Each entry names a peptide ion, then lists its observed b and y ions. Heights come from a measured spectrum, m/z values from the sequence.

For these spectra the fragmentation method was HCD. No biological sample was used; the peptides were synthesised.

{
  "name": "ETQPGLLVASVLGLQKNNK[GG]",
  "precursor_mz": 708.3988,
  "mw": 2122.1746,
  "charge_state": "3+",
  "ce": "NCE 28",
  "mass": [231.098, 261.156, 359.156, 375.199, 429.743, 458.254, 514.796, 564.330, 607.846, 617.337, 643.365, 692.899, 739.398, 745.395, 749.441, 805.983, 834.494, 838.467, 858.479, 874.999, 883.020, 915.501, 947.049, 1028.585, 1127.653, 1214.685, 1285.722, 1384.791],
  "rel_int": [20, 30, 40, 40, 10, 30, 40, 10, 20, 70, 60, 90, 10, 80, 140, 20, 50, 10, 50, 50, 999, 310, 40, 150, 40, 70, 70, 30],
  "assignment": ["b2", "y1", "b3", "y2", "y6^2", "y7^2", "y8^2", "y9^2", "y10^2", "y4", "y11^2", "y12^2", "b7", "y5", "y13^2", "y14^2", "y15^2", "b8", "y6", "b17^2", "y16^2", "y7", "y17^2", "y8", "y9", "y10", "y11", "y12"]
}

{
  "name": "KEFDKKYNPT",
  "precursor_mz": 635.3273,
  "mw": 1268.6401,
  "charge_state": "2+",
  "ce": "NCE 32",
  "mass": [217.118, 258.145, 331.161, 405.213, 506.759, 520.240, 527.272, 571.280, 575.798, 622.320, 648.335, 750.414, 776.430, 865.441, 939.493, 1012.510, 1053.536, 1141.552],
  "rel_int": [999, 64, 64, 42, 64, 149, 106, 106, 149, 85, 128, 149, 85, 85, 106, 255, 446, 149],
  "assignment": ["y2", "b2", "y3", "b3", "y8^2", "b4", "b8^2", "y9^2", "b9^2", "y5", "b5", "y6", "b6", "y7", "b7", "y8", "b8", "y9"]
}

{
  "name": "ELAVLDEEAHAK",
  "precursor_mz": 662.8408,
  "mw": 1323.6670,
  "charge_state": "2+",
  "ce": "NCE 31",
  "mass": [147.113, 218.150, 243.134, 314.171, 355.209, 413.239, 426.246, 456.725, 506.259, 541.777, 555.289, 598.320, 684.331, 799.358, 912.442, 1011.511, 1082.548],
  "rel_int": [30, 30, 330, 380, 110, 100, 80, 90, 60, 120, 50, 50, 140, 500, 999, 270, 280],
  "assignment": ["y1", "y2", "b2", "b3", "y3", "b4", "y4", "y8^2", "y9^2", "y10^2", "y5", "y11^2", "y6", "y7", "y8", "y9", "y10"]
}

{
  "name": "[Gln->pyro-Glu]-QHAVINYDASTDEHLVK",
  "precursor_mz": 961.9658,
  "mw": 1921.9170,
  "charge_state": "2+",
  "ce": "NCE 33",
  "mass": [147.113, 246.181, 249.098, 320.135, 359.265, 419.204, 496.324, 532.288, 625.367, 639.304, 646.331, 740.394, 782.837, 809.394, 924.421, 928.473, 995.458, 999.511, 1114.537, 1277.601, 1391.644, 1427.607, 1504.728, 1603.796],
  "rel_int": [60, 30, 490, 999, 40, 719, 90, 120, 90, 20, 90, 30, 30, 30, 30, 60, 20, 80, 70, 90, 190, 20, 120, 40],
  "assignment": ["y1", "y2", "b2", "b3", "y3", "b4", "y4", "b5", "y5", "y11^2", "b6", "y6", "b14^2", "b7", "b8", "y8", "b9", "y9", "y10", "y11", "y12", "b13", "y13", "y14"]
}

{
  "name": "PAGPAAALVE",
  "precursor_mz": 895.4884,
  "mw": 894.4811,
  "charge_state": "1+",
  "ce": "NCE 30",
  "mass": [169.097, 226.119, 323.171, 394.208, 465.246, 536.283, 649.367, 727.398, 748.435],
  "rel_int": [80, 230, 170, 569, 889, 999, 829, 120, 360],
  "assignment": ["b2", "b3", "b4", "b5", "b6", "b7", "b8", "y8", "b9"]
}

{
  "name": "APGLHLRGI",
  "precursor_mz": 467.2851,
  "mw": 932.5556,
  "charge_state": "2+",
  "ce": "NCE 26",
  "mass": [169.097, 226.119, 298.187, 339.203, 345.224, 354.729, 373.227, 383.240, 401.738, 431.767, 476.262, 589.346, 595.367, 708.452, 765.473, 862.526],
  "rel_int": [60, 50, 50, 50, 30, 30, 30, 200, 20, 999, 30, 10, 220, 30, 190, 30],
  "assignment": ["b2", "b3", "y5^2", "b4", "y3", "y6^2", "b7^2", "y7^2", "b8^2", "y8^2", "b5", "b6", "y5", "y6", "y7", "y8"]
}

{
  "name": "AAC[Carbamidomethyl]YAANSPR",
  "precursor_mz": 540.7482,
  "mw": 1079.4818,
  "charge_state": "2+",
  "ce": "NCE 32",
  "mass": [143.081, 175.119, 272.172, 303.112, 359.204, 389.696, 466.175, 469.711, 473.247, 537.213, 544.284, 615.321, 778.384, 938.415, 1009.452],
  "rel_int": [110, 20, 100, 330, 100, 10, 60, 100, 200, 20, 519, 999, 839, 280, 10],
  "assignment": ["b2", "y1", "y2", "b3", "y3", "y7^2", "b4", "y8^2", "y4", "b5", "y5", "y6", "y7", "y8", "y9"]
}

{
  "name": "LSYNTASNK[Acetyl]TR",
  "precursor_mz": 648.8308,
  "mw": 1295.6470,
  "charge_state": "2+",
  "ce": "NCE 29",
  "mass": [175.119, 201.123, 276.167, 364.187, 446.272, 478.230, 548.773, 560.315, 579.277, 592.289, 647.347, 718.384, 819.432, 933.475, 1096.538, 1183.570],
  "rel_int": [90, 220, 170, 40, 120, 70, 180, 240, 70, 30, 939, 999, 759, 789, 290, 200],
  "assignment": ["y1", "b2", "y2", "b3", "y3", "b4", "y9^2", "y4", "b5", "y10^2", "y5", "y6", "y7", "y8", "y9", "y10"]
}

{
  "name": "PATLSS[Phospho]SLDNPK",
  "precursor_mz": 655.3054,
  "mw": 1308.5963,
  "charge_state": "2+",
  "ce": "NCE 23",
  "mass": [169.097, 244.166, 270.145, 358.208, 383.229, 470.261, 840.350, 927.382, 952.402, 1040.466, 1066.445, 1141.514],
  "rel_int": [649, 709, 809, 380, 370, 220, 350, 959, 230, 629, 220, 999],
  "assignment": ["b2", "y2", "b3", "y3", "b4", "b5", "y7", "y8", "b9", "y9", "b10", "y10"]
}

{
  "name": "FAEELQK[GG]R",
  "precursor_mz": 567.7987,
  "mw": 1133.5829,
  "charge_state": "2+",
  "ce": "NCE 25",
  "mass": [175.119, 219.113, 329.703, 348.155, 417.257, 458.746, 477.198, 494.265, 545.315, 590.282, 658.399, 718.341, 787.442, 916.485, 987.522],
  "rel_int": [579, 789, 30, 350, 290, 579, 320, 529, 809, 160, 659, 50, 689, 999, 170],
  "assignment": ["y1", "b2", "y4^2", "b3", "y2", "y6^2", "b4", "y7^2", "y3", "b5", "y4", "b6", "y5", "y6", "y7"]
}

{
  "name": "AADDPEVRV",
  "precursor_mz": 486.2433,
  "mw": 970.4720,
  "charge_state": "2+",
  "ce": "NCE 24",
  "mass": [143.081, 258.108, 274.187, 300.179, 357.693, 373.135, 373.256, 415.206, 427.704, 450.725, 470.188, 502.298, 599.351, 698.299, 714.378, 829.405, 900.442],
  "rel_int": [460, 220, 80, 240, 40, 370, 60, 30, 40, 70, 20, 40, 999, 30, 280, 779, 60],
  "assignment": ["b2", "b3", "y2", "y5^2", "y6^2", "b4", "y3", "y7^2", "b8^2", "y8^2", "b5", "y4", "y5", "b7", "y6", "y7", "y8"]
}